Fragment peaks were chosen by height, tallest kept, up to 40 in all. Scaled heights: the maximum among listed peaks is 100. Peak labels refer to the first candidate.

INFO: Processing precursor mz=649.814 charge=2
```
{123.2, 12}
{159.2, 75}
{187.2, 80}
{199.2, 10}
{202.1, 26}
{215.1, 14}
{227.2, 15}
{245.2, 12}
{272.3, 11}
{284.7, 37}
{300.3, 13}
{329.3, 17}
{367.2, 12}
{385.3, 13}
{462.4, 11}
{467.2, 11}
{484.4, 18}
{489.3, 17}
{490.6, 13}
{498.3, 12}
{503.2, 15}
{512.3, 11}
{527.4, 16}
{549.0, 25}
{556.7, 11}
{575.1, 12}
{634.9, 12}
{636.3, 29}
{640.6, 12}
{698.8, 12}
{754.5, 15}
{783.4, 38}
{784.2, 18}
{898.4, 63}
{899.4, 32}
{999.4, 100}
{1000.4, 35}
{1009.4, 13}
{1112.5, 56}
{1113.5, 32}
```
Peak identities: 329.3 = y3 +GPR, 489.3 = y4 +C(+57.02), 636.3 = y5 +F, 783.4 = y6 +F, 898.4 = y7 +D, 999.4 = y8 +T, 1112.5 = y9 +L, 556.7 = y9++, 187.2 = b2 +SV, 300.3 = b3 +L, 498.3 = b5-H2O, 1009.4 = b9-H2O, 159.2 = a2, 272.3 = y2 or a3, 784.2 = y6 M+1, 899.4 = y7 M+1, 1000.4 = y8 M+1, 1113.5 = y9 M+1
Candidate: SVLTDFFC(+57.02)GPR
P(correct): 99%
Mods: carbamidomethylation on C8
Cleavages seen: 7 of 10
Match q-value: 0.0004
Neutral mass: 1297.613 Da
Order not fixed by the main ion series: S1-V2, G9-R11

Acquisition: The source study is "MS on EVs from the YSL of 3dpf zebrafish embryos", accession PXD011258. Species sampled: Danio rerio. Recorded for this sample: material: extracellular vesicles. Digestion: trypsin. Acquisition: HCD on LTQ Orbitrap. Fragment tolerance: 0.5 m/z.